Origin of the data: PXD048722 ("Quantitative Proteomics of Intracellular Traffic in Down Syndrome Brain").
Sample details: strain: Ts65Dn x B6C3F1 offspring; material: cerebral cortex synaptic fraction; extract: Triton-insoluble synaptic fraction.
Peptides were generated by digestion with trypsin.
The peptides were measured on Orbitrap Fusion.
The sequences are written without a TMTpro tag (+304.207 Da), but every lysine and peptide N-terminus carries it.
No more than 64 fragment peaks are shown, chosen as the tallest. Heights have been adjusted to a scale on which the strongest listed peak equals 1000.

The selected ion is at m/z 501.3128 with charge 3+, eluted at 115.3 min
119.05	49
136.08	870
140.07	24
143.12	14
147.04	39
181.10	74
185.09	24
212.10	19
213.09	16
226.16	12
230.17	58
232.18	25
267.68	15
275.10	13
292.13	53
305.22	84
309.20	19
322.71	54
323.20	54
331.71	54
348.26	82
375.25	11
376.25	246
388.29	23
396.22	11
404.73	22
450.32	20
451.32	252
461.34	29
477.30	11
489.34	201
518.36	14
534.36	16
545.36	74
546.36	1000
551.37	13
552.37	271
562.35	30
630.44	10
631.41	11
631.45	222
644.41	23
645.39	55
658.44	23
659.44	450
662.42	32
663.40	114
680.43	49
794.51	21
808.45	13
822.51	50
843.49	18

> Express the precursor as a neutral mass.
In daltons, 1500.917, from (m/z − 1.00728) × 3.

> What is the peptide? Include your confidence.
ALGIYQTK
Confidence in the match: 0.99
Close rivals: -

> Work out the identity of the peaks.
136.08 imm. Y | 226.16 y1++ | 267.68 y2-H2O++ | 292.13 internal YQ | 305.22 cleaved tag | 331.71 y3-H2O++ | 348.26 a1 | 376.25 b1 | 451.32 y1 | 461.34 a2 | 489.34 b2 | 518.36 a3 | 534.36 y2-H2O | 546.36 b3 | 552.37 y2 | 631.45 a4 | 659.44 b4 | 662.42 y3-H2O | 663.40 y3-NH3 | 680.43 y3 | 794.51 a5 | 822.51 b5 | 843.49 y4

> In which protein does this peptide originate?
Kinesin light chain 1 (Klc1, O88447), residues 363 to 370.

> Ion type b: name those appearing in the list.
b1, b2, b3, b4 and b5.

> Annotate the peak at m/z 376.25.
mz=376.25; ion=b1; description=the first residue (A), charge 1+